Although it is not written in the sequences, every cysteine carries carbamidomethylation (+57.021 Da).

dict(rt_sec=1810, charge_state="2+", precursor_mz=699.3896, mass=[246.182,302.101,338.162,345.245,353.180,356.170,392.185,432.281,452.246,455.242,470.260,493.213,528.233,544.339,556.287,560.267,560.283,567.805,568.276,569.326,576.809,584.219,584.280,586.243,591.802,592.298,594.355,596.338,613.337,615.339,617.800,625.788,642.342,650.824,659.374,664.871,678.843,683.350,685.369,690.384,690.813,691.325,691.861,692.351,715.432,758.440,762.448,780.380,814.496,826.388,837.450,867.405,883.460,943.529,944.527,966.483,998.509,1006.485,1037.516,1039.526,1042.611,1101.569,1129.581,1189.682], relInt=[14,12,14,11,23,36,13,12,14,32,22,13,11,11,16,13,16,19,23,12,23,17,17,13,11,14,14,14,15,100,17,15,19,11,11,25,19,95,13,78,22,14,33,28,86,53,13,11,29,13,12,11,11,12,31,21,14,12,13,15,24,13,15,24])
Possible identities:
  HAFVEVPSVSVVK: secure
Monoisotopic mass: 1396.7715 Da
Mass error: -4.9 ppm
Precursor neutral mass: 1396.765 Da
What each peak is: b6 at 683.350, y7 at 715.432, parent-H2O++ at 690.384, b3 at 356.170, b4 at 455.242, y8 at 814.496, y11 at 1189.682, y10 at 1042.611, b11++ at 576.809, int PSVSV at 470.260, b11-H2O++ at 567.805, b5 at 584.280, a5 at 556.287, y2 at 246.182, b3-H2O at 338.162, y4 at 432.281, y9 at 943.529, int PSVSVV at 569.326, y3 at 345.245

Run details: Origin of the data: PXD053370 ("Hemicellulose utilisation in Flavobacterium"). The sample under study is from Flavobacterium sp. F52. Digestion: trypsin. Instrument | Orbitrap Fusion.